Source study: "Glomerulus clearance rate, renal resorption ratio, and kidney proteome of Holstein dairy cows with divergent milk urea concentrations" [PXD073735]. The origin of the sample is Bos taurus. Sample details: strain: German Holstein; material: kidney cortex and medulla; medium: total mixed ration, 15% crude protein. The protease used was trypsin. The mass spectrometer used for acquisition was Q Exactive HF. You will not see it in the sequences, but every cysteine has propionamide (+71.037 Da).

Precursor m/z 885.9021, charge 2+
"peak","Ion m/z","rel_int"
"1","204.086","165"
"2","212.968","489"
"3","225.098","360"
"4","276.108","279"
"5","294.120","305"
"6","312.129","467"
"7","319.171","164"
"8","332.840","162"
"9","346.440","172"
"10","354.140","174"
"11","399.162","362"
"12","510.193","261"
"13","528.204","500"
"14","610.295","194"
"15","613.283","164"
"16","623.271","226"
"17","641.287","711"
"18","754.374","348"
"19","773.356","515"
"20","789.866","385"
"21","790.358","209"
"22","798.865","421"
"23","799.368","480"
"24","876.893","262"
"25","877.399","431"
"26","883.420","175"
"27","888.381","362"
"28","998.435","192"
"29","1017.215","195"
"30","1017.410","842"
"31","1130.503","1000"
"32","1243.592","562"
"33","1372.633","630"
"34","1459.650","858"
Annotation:
SH internal	225.10
b3-H2O	294.12
b3	312.13
y3	319.17
HSE internal	354.14
b4	399.16
b5-H2O	510.19
b5	528.20
y5	610.30
b6-H2O	623.27
b6	641.29
b7	754.37
y6	773.36
y13-H2O++	789.87
y13-NH3++	790.36
y13++	798.87
y13++ isotope	799.37
precursor-H2O++	876.89
precursor-H2O++ isotope	877.40
b8	883.42
y7	888.38
b9	998.44
y9	1130.50
y10	1243.59
y11	1372.63
y12	1459.65
Best match: SSHSELLEDYYQSGR
Reliability: 99%
Next best: none
Molecular formula: C75H111N21O29; Calculated monoisotopic mass: 1769.7857 Da; Share of listed intensity explained: 81%; Backbone bonds with an ion: 10 of 14; Organism: Bos taurus; Stretches of unproven order: Y11-Q12, S13-R15